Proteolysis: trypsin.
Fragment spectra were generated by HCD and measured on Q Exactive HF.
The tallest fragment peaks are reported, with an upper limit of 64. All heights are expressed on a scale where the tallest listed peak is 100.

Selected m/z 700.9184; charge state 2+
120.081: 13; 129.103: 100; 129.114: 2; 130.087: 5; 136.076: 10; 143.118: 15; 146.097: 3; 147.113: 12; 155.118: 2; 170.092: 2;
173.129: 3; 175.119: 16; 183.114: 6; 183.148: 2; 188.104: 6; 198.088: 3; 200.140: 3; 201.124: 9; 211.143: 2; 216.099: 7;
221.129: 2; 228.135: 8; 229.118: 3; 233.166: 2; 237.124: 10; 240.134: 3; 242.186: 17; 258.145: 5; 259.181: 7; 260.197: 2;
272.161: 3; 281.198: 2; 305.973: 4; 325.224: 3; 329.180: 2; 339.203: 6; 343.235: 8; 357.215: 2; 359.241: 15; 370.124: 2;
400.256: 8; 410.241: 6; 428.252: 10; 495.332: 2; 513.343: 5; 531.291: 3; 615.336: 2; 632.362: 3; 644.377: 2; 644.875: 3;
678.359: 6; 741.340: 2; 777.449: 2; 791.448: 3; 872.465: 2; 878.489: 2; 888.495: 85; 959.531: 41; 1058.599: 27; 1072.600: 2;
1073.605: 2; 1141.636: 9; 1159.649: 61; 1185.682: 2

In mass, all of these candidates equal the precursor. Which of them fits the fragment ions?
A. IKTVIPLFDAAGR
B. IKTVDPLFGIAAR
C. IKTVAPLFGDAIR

C, peptide IKTVAPLFGDAIR.

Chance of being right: 99%
Fragment assignments: 120.081 imm F | 129.114 imm R | 173.129 int TV-CO | 175.119 y1 | 183.114 int TV-H2O | 183.148 int PL-CO | 201.124 int TV | 211.143 int PL | 242.186 b2 | 272.161 int TVA | 325.224 b3-H2O | 343.235 b3 | 359.241 y3 | 400.256 int KTVA | 495.332 b5-H2O | 513.343 b5 | 531.291 y5 | 644.377 y12^2 | 644.875 y12^2 13C | 678.359 y6 | 791.448 y7 | 888.495 y8 | 959.531 y9 | 1058.599 y10 | 1141.636 y11-H2O | 1159.649 y11